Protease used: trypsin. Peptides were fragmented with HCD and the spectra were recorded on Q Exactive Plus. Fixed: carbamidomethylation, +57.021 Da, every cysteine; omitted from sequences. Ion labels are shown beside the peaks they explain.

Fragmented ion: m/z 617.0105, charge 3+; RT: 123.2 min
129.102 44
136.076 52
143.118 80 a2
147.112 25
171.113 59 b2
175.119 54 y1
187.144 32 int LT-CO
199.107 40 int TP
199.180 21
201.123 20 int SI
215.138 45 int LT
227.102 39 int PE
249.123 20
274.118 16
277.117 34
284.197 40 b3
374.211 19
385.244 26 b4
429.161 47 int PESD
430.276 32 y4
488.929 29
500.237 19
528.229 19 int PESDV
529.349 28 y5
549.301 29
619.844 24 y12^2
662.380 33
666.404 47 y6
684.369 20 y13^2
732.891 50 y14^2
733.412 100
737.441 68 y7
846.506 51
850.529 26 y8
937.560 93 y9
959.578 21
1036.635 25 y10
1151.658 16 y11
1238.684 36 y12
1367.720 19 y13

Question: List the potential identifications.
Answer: GLLTPESDVSIAHVLAAR (99%)

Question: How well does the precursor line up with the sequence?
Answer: Expected m/z 617.0108; deviation -0.5 ppm.

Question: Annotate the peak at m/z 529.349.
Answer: At m/z 529.349 the ion is y5, which denotes the last 5 residues (VLAAR), charge 1+.

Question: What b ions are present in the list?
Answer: b2, b3 and b4.

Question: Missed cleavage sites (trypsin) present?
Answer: Count: 0.